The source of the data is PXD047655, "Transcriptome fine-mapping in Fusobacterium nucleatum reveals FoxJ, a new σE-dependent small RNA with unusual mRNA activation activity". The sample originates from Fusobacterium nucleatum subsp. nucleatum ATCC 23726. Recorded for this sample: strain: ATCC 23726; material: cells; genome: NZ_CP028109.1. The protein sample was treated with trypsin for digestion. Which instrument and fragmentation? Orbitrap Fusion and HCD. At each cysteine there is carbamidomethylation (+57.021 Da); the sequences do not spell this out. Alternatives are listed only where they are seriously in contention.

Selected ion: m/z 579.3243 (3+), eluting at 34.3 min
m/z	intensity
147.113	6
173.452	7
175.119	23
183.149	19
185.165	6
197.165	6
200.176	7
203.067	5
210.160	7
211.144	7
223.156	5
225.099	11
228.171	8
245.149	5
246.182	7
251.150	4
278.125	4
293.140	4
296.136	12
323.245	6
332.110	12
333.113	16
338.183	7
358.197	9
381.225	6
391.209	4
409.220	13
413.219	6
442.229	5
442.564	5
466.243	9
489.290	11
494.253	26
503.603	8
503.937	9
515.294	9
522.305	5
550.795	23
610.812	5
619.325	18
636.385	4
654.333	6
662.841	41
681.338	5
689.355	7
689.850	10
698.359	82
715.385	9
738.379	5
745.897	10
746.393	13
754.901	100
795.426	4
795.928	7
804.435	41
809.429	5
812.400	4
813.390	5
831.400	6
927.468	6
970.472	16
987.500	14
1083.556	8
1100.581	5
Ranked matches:
1. KVIASHIGTNPETGRR: high
PTMs: none
Formula: C73H126N26O23
Bonds covered: 10 of 15
Protein match: 3-oxoacid CoA-transferase, A subunit (ctfA, D5RCS0)
Location: 72-87
Taxon: Fusobacterium nucleatum
Measured neutral mass: 1734.951 Da
Residues the ladder does not order: G8-N10, P11-E12, T13-R15
What each peak is: 754.90 = y14++ | 698.36 = y13++ | 804.44 = y15++ | 662.84 = y12++ | 494.25 = y9++ | 550.80 = y10++ | 175.12 = y1 | 619.33 = y11++ | 970.47 = y9-NH3 | 987.50 = y9 | 746.39 = y14-NH3++ | 409.22 = internal IASH | 296.14 = internal ASH | 225.10 = internal SH | 489.29 = y4 | 745.90 = y14-H2O++ | 689.85 = y13-NH3++ | 715.39 = y6 | 503.94 = y14+++ 13C | 358.20 = y6++ | 503.60 = y14+++ | 228.17 = b2 | 1083.56 = y10-NH3 | 795.93 = y15-NH3++ | 210.16 = b2-H2O | 211.14 = b2-NH3 | 689.36 = y13-H2O++ | 338.18 = internal SHI | 200.18 = a2 | 654.33 = y12-NH3++ | 323.25 = b3-H2O | 610.81 = y11-NH3++ | 223.16 = internal HI-CO | 1100.58 = y10 | 245.15 = y4++ | 795.43 = y15-H2O++ | 636.39 = b6 | 251.15 = internal HI | 812.40 = y7-NH3 | 278.13 = internal ASH-H2O